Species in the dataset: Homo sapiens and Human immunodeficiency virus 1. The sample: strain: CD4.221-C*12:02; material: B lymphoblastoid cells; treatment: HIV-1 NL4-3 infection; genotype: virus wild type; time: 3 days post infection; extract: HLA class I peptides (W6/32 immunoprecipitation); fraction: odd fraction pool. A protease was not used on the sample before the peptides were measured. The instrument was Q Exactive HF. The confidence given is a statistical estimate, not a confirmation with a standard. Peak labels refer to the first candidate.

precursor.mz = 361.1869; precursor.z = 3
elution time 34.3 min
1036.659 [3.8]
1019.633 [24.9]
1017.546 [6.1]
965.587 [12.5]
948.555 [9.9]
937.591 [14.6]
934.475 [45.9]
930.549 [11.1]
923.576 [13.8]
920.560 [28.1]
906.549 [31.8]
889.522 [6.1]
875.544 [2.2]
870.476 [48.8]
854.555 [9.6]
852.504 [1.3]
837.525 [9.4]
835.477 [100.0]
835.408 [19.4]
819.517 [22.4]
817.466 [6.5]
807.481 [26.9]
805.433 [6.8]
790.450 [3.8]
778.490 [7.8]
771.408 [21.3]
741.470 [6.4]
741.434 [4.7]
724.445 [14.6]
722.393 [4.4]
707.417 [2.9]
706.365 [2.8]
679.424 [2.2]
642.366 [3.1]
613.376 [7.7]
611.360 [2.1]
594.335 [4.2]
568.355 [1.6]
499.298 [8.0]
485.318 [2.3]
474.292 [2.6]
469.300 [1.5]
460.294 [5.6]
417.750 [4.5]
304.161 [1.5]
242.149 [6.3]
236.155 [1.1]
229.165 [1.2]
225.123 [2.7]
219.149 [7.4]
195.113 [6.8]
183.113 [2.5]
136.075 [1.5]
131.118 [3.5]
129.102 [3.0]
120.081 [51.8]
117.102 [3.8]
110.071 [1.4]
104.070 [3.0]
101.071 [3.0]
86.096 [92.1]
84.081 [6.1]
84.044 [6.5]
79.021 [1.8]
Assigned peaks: 84.044 = imm E-H2O | 86.096 = imm L/I | 120.081 = imm F | 219.149 = a2 | 304.161 = y2 | 771.408 = y6-CH4SO | 835.408 = y6 | 870.476 = y7-CH4SO | 934.475 = b7
Candidate sequences:
1. FVRDM[Oxidation]IRE, 75%
Measured neutral mass: 1080.539 Da